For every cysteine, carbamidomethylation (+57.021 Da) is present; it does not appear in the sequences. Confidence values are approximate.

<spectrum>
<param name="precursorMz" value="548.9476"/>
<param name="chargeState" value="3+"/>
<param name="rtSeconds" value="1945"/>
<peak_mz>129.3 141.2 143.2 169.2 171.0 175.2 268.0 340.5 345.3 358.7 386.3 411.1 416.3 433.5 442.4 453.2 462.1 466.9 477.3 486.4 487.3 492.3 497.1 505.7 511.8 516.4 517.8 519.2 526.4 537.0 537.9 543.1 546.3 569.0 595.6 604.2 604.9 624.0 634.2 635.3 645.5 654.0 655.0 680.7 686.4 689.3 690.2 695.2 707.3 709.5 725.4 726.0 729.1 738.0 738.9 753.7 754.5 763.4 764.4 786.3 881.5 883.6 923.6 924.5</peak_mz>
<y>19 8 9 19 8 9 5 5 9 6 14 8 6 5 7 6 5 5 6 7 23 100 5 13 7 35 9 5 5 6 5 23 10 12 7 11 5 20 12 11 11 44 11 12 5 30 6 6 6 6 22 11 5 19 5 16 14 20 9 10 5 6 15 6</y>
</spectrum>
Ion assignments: {"175.2": "y_1+", "411.1": "y_3+", "526.4": "y_4+", "786.3": "y_6+", "923.6": "y_7+", "462.1": "y_7++", "511.8": "y_8++", "569.0": "y_9++", "604.2": "y_10++", "654.0": "y_11++", "689.3": "y_12++", "738.0": "y_13++", "492.3": "y_13+++", "516.4": "y_14+++", "171.0": "b_2+", "268.0": "b_3+", "143.2": "a_2+", "543.1": "prec-H2O+++", "924.5": "y_7+ 13C"}
ID: VAPAVANVHMEDVHR
Probability correct: 99%
Could also be: none
Chemical formula: C70H113N23O21S
Calculated monoisotopic mass: 1643.8202 Da
Precursor mass error: +0.5 ppm
Bond coverage: 12 of 14
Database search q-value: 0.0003

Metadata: The specimen is from Methylorubrum extorquens PA1. The sample: strain: PA1; material: bacterial cells. Protein digestion was performed with trypsin. Instrument: Orbitrap Fusion; fragmentation: HCD. Fragments were measured at unit resolution, so match them within 0.5 m/z.